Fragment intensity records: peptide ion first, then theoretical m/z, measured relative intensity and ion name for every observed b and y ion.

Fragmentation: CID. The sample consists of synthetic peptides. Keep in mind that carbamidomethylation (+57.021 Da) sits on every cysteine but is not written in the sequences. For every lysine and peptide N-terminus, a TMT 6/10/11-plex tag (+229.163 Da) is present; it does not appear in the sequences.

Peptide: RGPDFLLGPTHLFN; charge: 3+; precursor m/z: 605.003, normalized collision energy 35
280.129 = 89 y2
328.190 = 642 b4++
393.213 = 36 y3
401.724 = 54 b5++
443.293 = 18 b2
458.266 = 125 b6++
506.285 = 89 y9++
514.808 = 214 b7++
530.272 = 71 y4
540.346 = 71 b3
543.319 = 178 b8++
579.819 = 71 y10++
591.845 = 107 b9++
642.369 = 785 b10++
655.372 = 54 b4
710.899 = 999 b11++
728.373 = 36 y6
767.441 = 500 b12++
785.394 = 89 y7
840.975 = 71 b13++
898.478 = 36 y8
1158.631 = 89 y10

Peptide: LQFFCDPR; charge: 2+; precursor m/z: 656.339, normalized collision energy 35
272.172 = 799 y2
343.254 = 10 b1
471.313 = 10 b2
765.450 = 10 b4
969.425 = 10 y7
1040.507 = 999 b6

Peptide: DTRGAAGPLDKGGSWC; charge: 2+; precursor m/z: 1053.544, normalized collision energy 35
345.197 = 40 b1
592.317 = 10 b10++
602.346 = 20 b3
730.405 = 20 b5
770.946 = 40 b11++
799.457 = 20 b12++
801.442 = 40 b6
827.967 = 20 b13++
858.463 = 30 b7
871.484 = 30 b14++
881.449 = 999 y15++
923.461 = 529 y6
955.516 = 50 b8
964.523 = 170 b15++
1038.488 = 40 y7
1068.600 = 20 b9
1183.627 = 420 b10
1248.624 = 30 y9
1305.646 = 40 y10
1376.683 = 20 y11
1447.720 = 10 y12
1504.742 = 30 y13
1761.890 = 40 y15

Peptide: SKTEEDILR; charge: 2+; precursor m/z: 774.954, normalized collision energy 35
288.203 = 20 y2
401.287 = 629 y3
452.779 = 20 b4++
516.314 = 260 y4
517.300 = 70 b5++
574.814 = 350 b6++
616.856 = 20 y8++
631.356 = 180 b7++
645.357 = 250 y5
674.460 = 70 b2
687.898 = 230 b8++
875.447 = 60 y7
904.550 = 210 b4
1033.593 = 200 b5
1148.620 = 999 b6
1232.705 = 30 y8
1261.704 = 110 b7
1374.788 = 200 b8

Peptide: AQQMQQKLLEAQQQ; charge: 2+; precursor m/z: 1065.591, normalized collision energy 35
301.207 = 10 b1
429.266 = 30 b2
474.231 = 10 y4
557.324 = 70 b3
651.374 = 130 b7++
688.365 = 70 b4
707.916 = 260 b8++
716.357 = 20 y6
764.458 = 370 b9++
816.424 = 80 b5
829.441 = 999 y7
864.498 = 420 b11++
915.491 = 10 y13++
928.527 = 799 b12++
944.482 = 80 b6
992.556 = 989 b13++
1186.699 = 70 y8
1301.740 = 110 b7
1314.758 = 40 y9
1414.824 = 110 b8
1442.816 = 30 y10
1527.908 = 120 b9
1573.857 = 40 y11
1656.951 = 90 b10
1701.916 = 20 y12
1727.988 = 70 b11
1829.974 = 10 y13
1856.046 = 40 b12

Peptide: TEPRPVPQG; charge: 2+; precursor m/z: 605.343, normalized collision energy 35
204.098 = 10 y2
301.151 = 200 y3
327.190 = 10 y6++
331.218 = 70 b1
357.211 = 20 b4++
375.716 = 10 y7++
400.219 = 10 y4
405.737 = 20 b5++
455.271 = 80 b6++
460.260 = 669 b2
497.272 = 50 y5
503.798 = 50 b7++
557.313 = 40 b3
567.827 = 310 b8++
653.373 = 20 y6
713.414 = 70 b4
750.426 = 999 y7
810.467 = 10 b5
879.468 = 30 y8
909.536 = 90 b6

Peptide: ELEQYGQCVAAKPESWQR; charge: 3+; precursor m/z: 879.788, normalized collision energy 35
288.648 = 10 y4++
303.178 = 10 y2
359.213 = 155 b1
472.297 = 175 b2
489.257 = 72 y3
576.289 = 350 y4
580.325 = 93 y7++
601.339 = 288 b3
615.843 = 103 y8++
651.362 = 144 y9++
700.896 = 62 y10++
705.331 = 62 y5
729.398 = 412 b4
780.911 = 144 y11++
802.384 = 886 y6
844.941 = 628 y12++
873.451 = 10 y13++
892.461 = 175 b5
918.490 = 999 b12++
949.483 = 134 b6
954.983 = 175 y14++
967.016 = 41 b13++
1019.012 = 134 y15++
1031.538 = 196 b14++
1075.054 = 93 b15++
1077.541 = 155 b7
1083.534 = 175 y16++
1140.076 = 330 y17++
1159.642 = 165 y7
1168.093 = 51 b16++
1230.679 = 196 y8
1232.123 = 319 b17++
1237.572 = 93 b8
1301.716 = 206 y9
1336.641 = 72 b9
1400.785 = 62 y10
1407.678 = 72 b10
1478.715 = 103 b11
1560.815 = 31 y11
1745.896 = 21 y13
1908.959 = 10 y14

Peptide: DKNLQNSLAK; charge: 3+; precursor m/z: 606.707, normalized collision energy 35
345.197 = 238 b1
351.731 = 48 b2++
376.276 = 428 y1
381.240 = 32 y5++
408.753 = 127 b3++
445.269 = 32 y6++
447.313 = 714 y2
465.295 = 380 b4++
501.811 = 48 y7++
529.324 = 840 b5++
558.832 = 79 y8++
560.397 = 365 y3
586.345 = 999 b6++
629.861 = 761 b7++
647.429 = 396 y4
686.403 = 555 b8++
702.455 = 63 b2
721.922 = 222 b9++
737.461 = 602 y9++
761.472 = 428 y5
816.498 = 79 b3
889.530 = 111 y6
929.582 = 127 b4
1002.615 = 32 y7
1057.641 = 111 b5
1116.657 = 48 y8
1171.684 = 16 b6

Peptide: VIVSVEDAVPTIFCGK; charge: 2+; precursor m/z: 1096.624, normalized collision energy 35
329.239 = 40 b1
376.276 = 20 y1
433.297 = 30 y2
442.323 = 110 b2
541.391 = 110 b3
593.328 = 50 y3
611.347 = 10 y9++
628.423 = 80 b4
727.492 = 70 b5
740.396 = 140 y4
853.480 = 40 y5
856.534 = 110 b6
954.528 = 30 y6
971.561 = 350 b7
1042.598 = 350 b8
1051.581 = 999 y7
1141.667 = 569 b9
1150.649 = 130 y8
1221.686 = 230 y9
1336.713 = 100 y10
1465.756 = 130 y11
1564.824 = 40 y12
1651.856 = 90 y13
1750.925 = 50 y14
1864.009 = 30 y15